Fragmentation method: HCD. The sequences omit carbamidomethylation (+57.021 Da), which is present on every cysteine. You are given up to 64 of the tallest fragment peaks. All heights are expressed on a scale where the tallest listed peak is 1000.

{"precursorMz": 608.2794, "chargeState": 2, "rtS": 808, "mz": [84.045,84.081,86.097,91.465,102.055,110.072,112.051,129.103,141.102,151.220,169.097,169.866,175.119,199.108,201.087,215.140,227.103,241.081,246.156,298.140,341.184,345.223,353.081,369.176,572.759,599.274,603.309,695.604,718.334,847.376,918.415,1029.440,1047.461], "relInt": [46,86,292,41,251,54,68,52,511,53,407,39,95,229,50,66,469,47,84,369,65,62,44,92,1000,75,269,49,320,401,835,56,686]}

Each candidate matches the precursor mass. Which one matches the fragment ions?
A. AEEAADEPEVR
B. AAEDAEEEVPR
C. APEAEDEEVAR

Option C, APEAEDEEVAR. A count of matched b and y ions gives 3 for A, 2 for B and 12 for C.

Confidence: 0.99
Annotated peaks: 572.759 = y10++ | 918.415 = y8 | 1047.461 = y9 | 141.102 = a2 | 227.103 = internal PE | 169.097 = b2 | 847.376 = y7 | 298.140 = b3 | 718.334 = y6 | 603.309 = y5 | 102.055 = Imm-E | 199.108 = internal PE-CO | 175.119 = y1 | 369.176 = b4 | 246.156 = y2 | 599.274 = precursor-H2O++ | 341.184 = a4 | 345.223 = y3 | 1029.440 = y9-H2O | 201.087 = internal EA | 84.045 = Imm-E-H2O